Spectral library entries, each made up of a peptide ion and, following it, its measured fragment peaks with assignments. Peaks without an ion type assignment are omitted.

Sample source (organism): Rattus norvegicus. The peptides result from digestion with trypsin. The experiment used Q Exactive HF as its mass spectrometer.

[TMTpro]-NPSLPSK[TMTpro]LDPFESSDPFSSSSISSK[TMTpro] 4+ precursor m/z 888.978
120.08,55 <imm(F)>
217.13,100 <internal PF-CO>
245.13,70 <internal PF>
314.15,43 <internal PFS-H2O>
332.16,65 <internal PFS>
419.26,193 <b1>
451.32,213 <y1>
538.35,271 <y2>
585.33,71 <b3-H2O>
603.34,95 <b3>
625.38,670 <y3>
663.26,80 <internal PFESSD>
688.43,38 <a4>
698.42,44 <b4-H2O>
716.43,229 <b4>
738.47,171 <y4>
825.50,132 <y5>
845.51,115 <internal PSK[TMTpro]LD>
912.53,70 <y6>
999.57,57 <y7>
1086.60,51 <y8>
1330.72,45 <y10>
1332.81,136 <b7>
1445.90,220 <b8>
1542.91,47 <b9-H2O>
1560.93,999 <b9>
1805.05,142 <b11>
1934.09,266 <b12>
2021.12,105 <b13>
2090.14,58 <b14-H2O>
2108.16,80 <b14>
2205.17,138 <b15-H2O>
2223.18,965 <b15>
2320.23,40 <b16>
2467.30,78 <b17>
Estimated confidence: confident

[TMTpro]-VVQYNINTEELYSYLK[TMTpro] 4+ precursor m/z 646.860
136.08,501 <imm(Y)>
305.21,145 <intact tag>
404.28,171 <b1>
451.32,417 <y1>
503.35,178 <b2>
564.40,224 <y2>
631.41,999 <b3>
794.47,100 <b4>
908.52,186 <b5>
1003.59,127 <b6-H2O>
1021.60,83 <b6>
Estimated confidence: confident

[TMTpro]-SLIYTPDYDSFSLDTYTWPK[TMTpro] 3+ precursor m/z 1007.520
120.08,81 <imm(F)>
136.08,84 <imm(Y)>
159.09,60 <imm(W)>
213.09,46 <internal PD>
305.21,30 <intact tag>
376.15,28 <internal PDY>
392.25,43 <b1>
451.32,106 <y1>
491.18,130 <internal PDYD>
505.33,98 <b2>
548.37,999 <y2>
578.21,48 <internal PDYDS>
590.42,26 <a3>
618.42,273 <b3>
734.45,168 <y3>
781.48,343 <b4>
835.50,126 <y4>
854.53,35 <a5>
864.52,72 <b5-H2O>
882.53,707 <b5>
998.56,46 <y5>
1094.61,125 <b7>
1099.61,25 <y6>
1214.64,29 <y7>
1257.67,70 <b8>
1354.69,36 <b9-H2O>
1372.70,82 <b9>
1441.72,69 <b10-H2O>
1459.73,80 <b10>
1588.79,26 <b11-H2O>
1606.80,25 <b11>
1675.82,34 <b12-H2O>
1693.83,30 <b12>
Estimated confidence: confident

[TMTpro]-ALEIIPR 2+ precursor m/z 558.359
112.09,23 <imm(R-NH3)>
158.09,20 <y1-NH3>
175.12,71 <y1>
255.15,167 <y2-NH3>
272.17,145 <y2>
305.21,19 <intact tag>
376.25,58 <b1>
385.26,24 <y3>
489.34,39 <b2>
498.34,142 <y4>
618.38,288 <b3>
627.38,25 <y5>
703.47,29 <a4>
731.46,254 <b4>
740.47,48 <y6>
844.55,99 <b5>
1115.71,999 <precursor>
Estimated confidence: confident

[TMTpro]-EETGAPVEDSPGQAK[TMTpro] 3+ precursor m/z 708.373
283.14,68 <internal PGQ>
305.21,49 <intact tag>
441.20,59 <internal PVED>
451.32,174 <y1>
522.36,168 <y2>
664.35,37 <b3>
690.41,45 <y4-NH3>
721.37,141 <b4>
764.41,91 <a5>
787.46,36 <y5-NH3>
792.41,476 <b5>
804.49,256 <y5>
988.53,66 <b7>
1232.60,56 <b9>
1319.63,39 <b10>
2123.10,999 <precursor>
Estimated confidence: confident

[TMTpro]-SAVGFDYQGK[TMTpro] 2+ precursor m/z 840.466
305.21,298 <intact tag>
392.25,513 <b1>
435.29,129 <a2>
451.32,295 <y1>
463.28,691 <b2>
508.34,804 <y2>
534.36,218 <a3>
562.35,730 <b3>
619.37,451 <b4>
636.40,336 <y3>
738.45,157 <a5>
766.44,300 <b5>
799.46,999 <y4>
881.47,589 <b6>
882.47,651 <b6 M+1>
914.49,166 <y5>
1016.54,145 <a7>
1044.53,379 <b7>
1061.56,324 <y6>
1118.58,882 <y7>
1172.59,530 <b8>
1229.61,193 <b9>
Estimated confidence: confident